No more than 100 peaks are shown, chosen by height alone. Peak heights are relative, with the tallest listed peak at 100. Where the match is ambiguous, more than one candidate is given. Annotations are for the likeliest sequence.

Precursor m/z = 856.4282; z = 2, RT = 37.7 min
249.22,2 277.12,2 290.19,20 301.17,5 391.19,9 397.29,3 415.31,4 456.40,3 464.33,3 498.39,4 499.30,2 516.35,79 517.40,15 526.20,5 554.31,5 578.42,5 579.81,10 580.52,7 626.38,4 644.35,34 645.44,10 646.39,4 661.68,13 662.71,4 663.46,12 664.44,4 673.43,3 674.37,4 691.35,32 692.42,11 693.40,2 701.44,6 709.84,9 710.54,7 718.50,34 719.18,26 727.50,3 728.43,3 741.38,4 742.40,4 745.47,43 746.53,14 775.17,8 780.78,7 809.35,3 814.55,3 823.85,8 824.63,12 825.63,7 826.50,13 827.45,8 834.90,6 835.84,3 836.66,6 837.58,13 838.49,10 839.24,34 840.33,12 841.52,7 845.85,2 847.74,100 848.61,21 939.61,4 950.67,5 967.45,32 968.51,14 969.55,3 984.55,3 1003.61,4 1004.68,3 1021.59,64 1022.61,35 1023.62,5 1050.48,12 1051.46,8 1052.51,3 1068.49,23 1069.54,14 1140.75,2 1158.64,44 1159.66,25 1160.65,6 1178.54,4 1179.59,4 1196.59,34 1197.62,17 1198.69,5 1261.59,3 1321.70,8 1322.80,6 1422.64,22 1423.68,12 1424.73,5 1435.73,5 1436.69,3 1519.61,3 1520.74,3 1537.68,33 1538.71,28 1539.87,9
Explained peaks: 290.19 y2 +DR, 516.35 y4 +PE, 644.35 y5 +K, 745.47 y6 +T, 1021.59 y8 +YL, 1158.64 y9 +H, 579.81 y9^2, 1321.70 y10 +Y, 661.68 y10^2, 1435.73 y11 +N, 718.50 y11^2, 775.17 y12^2 +I, 277.12 b2 +YI, 391.19 b3 +N, 554.31 b4 +Y, 691.35 b5 +H, 967.45 b7 +YL, 1068.49 b8 +T, 1196.59 b9 +K, 1422.64 b11 +PE, 1537.68 b12 +D, 626.38 y5-H2O, 1003.61 y8-H2O, 673.43 b5-H2O, 674.37 b5-NH3, 1050.48 b8-H2O, 1178.54 b9-H2O, 1520.74 b12-NH3, 249.22 a2, 526.20 a4, 663.46 a5, 847.74 parent-H2O^2, 517.40 y4 isotope, 645.44 y5 isotope, 692.42 b5 isotope, 746.53 y6 isotope, 968.51 b7 isotope, 1004.68 y8-H2O isotope, 1022.61 y8 isotope, 1069.54 b8 isotope, 1159.66 y9 isotope, 1197.62 b9 isotope, 1322.80 y10 isotope, 1423.68 b11 isotope, 1436.69 y11 isotope, 1538.71 b12 isotope
Candidate: YINYHYLTKPEDR
Certainty: 99%
Elemental formula: C79H114N20O23
Precursor mass error: +3.1 ppm
Matched intensity: 72%
Bond coverage: 10 of 12
Organism: Magallana gigas

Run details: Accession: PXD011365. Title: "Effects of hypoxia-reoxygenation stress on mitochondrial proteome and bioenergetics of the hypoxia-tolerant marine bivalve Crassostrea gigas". Source organism: Magallana gigas. Sample details: material: gill mitochondria. The protein sample was treated with trypsin for digestion. Fragment ions were generated by CID. Fragment masses are of low resolution, good to about 0.5 m/z.